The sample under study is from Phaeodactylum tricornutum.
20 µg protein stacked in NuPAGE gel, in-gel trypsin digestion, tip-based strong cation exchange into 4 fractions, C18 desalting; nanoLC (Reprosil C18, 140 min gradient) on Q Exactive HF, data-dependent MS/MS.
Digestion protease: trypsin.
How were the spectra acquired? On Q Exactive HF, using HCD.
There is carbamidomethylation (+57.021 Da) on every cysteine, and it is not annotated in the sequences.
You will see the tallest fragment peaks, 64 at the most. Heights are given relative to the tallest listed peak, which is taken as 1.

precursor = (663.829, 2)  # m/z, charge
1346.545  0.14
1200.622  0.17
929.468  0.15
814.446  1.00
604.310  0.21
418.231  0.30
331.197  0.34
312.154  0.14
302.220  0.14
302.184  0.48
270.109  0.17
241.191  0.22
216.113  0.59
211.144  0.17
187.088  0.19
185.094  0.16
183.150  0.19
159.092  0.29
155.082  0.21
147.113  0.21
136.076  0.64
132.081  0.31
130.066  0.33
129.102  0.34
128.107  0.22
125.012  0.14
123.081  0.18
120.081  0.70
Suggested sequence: GWGPDPIWSPSK (99%)
Elemental formula: C63H87N15O17; Theoretical neutral mass: 1325.6404 Da; Share of listed intensity explained: 43%; Bonds covered: 6 of 11; Organism: Phaeodactylum tricornutum; Stretches of unproven order: G1-P4, P6-I7, P10-S11
Interpreted peaks: 814.446 = y7+, 216.113 = a2+, 331.197 = y3+, 129.102 = y1-H2O+, 418.231 = y4+, 159.092 = W immonium, 604.310 = y5+, 147.113 = y1+, 270.109 = internal GPD, 929.468 = y8+